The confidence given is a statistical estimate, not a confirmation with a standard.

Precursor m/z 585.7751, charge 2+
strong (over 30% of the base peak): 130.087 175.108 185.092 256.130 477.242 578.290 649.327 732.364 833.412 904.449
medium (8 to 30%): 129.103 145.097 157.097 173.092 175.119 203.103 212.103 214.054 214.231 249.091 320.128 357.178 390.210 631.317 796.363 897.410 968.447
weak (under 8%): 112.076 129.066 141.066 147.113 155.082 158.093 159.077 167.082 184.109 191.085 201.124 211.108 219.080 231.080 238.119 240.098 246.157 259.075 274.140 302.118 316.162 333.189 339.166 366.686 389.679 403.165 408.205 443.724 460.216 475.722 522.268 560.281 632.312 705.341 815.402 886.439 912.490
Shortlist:
  TTATM[Oxidation]ATSGSAR (very strong, 99%)
Modifications: oxidation on M5
Calculated monoisotopic mass: 1169.5347 Da
Bonds covered: 10 of 11
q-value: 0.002
Protein match: Eukaryotic initiation factor 4A-III (EIF4A3, P38919)
Location: 3-14
Neutral mass: 1169.536 Da
Termini: one end was not made by the enzyme
Order not fixed by the main ion series: none
Fragment assignments:
SA-H2O internal: 141.07
TA-CO internal: 145.10
TA-H2O internal: 155.08
y1-NH3: 158.09
SA internal: 159.08
TA internal: 173.09
a2: 175.11
y1: 175.12
b2-H2O: 185.09
M[Oxidation]A-CO internal: 191.09
b2: 203.10
M[Oxidation]A internal: 219.08
TM[Oxidation]-H2O internal: 231.08
y2: 246.16
TM[Oxidation] internal: 249.09
b3-H2O: 256.13
b3: 274.14
ATM[Oxidation]-H2O internal: 302.12
y3-NH3: 316.16
ATM[Oxidation] internal: 320.13
y3: 333.19
b4-H2O: 357.18
y8-H2O 2+: 389.68
y4: 390.21
y5-NH3: 460.22
y10-H2O 2+: 475.72
y5: 477.24
y6-H2O: 560.28
y6: 578.29
y7-H2O: 631.32
y7: 649.33
y8-CH4SO: 732.36
y8: 796.36
y9-CH4SO: 833.41
y9: 897.41
y10-CH4SO: 904.45
y10: 968.45

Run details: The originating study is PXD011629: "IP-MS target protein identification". Recorded for this sample: material: SDS-PAGE gel band of immunoprecipitate; treatment: immunoprecipitation with monoclonal antibody; extract: antibody pull-down, in-gel digest. Protein cleavage by trypsin. Tandem mass spectra were obtained by HCD.